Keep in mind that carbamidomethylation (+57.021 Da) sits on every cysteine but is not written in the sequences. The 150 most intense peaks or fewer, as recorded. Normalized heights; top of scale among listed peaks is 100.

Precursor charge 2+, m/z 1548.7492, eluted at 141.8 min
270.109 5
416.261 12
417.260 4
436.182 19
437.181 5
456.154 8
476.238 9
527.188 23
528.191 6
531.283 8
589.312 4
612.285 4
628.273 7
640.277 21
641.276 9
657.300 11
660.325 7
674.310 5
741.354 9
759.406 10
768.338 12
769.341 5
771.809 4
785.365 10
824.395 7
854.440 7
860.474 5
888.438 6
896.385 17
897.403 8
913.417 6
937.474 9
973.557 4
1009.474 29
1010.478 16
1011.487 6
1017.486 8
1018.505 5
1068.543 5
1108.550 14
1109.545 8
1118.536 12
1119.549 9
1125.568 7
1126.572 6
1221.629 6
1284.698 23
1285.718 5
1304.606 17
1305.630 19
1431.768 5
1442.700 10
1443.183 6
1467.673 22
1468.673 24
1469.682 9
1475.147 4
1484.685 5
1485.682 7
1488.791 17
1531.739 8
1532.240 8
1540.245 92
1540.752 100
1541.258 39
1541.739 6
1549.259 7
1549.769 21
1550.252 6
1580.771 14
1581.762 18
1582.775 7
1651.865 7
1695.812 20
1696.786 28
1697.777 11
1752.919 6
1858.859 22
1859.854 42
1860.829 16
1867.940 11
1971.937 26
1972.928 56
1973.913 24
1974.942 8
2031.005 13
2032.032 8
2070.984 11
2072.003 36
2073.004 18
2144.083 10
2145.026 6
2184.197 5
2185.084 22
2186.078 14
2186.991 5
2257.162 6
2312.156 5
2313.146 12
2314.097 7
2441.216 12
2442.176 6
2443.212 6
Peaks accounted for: y3 416.261, y4 531.283, y5 660.325, y6 759.406, y7 888.438, y8 1017.486, y9 1118.536, y10 1304.606, y11 1467.673, y12 1580.771, y13 1695.812, y14 1858.859, y15 1971.937, y16 2070.984, y18 2312.156, b6 657.300, b7 785.365, b8 913.417, b10 1125.568, b4-NH3 456.154, b5-NH3 527.188, b6-NH3 640.277, b7-NH3 768.338, b8-NH3 896.385, b9-NH3 1009.474, b10-NH3 1108.550, b11-NH3 1221.629, parent-NH3(2+) 1540.245, y3 13C 417.260, b5-NH3 13C 528.191, b6-NH3 13C 641.276, b7-NH3 13C 769.341, b9-NH3 13C 1010.478, b9-NH3 13C2 1011.487, b10-NH3 13C 1109.545, b10 13C 1126.572, y11 13C 1468.673, y11 13C2 1469.682, parent-NH3(2+) 13C 1540.752, parent-NH3(2+) 13C2 1541.258, y12 13C 1581.762, y12 13C2 1582.775, y14 13C 1859.854, y15 13C 1972.928, y18 13C 2313.146
Potential peptides:
#1 QPSCALQQLVLYDIYWTEEVEDQLR (0.99)
Molecular formula: C138H210N34O45S
Monoisotopic mass: 3095.4910 Da
Matched intensity: 59%
Bond coverage: 17 of 24
From protein: Ribonuclease inhibitor (Rnh1, A0A061IDQ0)
Position in protein: 457-481
Observed mass: 3095.484 Da

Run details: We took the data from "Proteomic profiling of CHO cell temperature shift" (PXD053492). Source species: Cricetulus griseus. Sample details: strain: CHO-K1 (monoclonal antibody producing); material: cells; medium: SFM-II; treatment: temperature shift to 31 °C. Protease used: trypsin. The instrument in this experiment was Orbitrap Eclipse; ions were fragmented by HCD.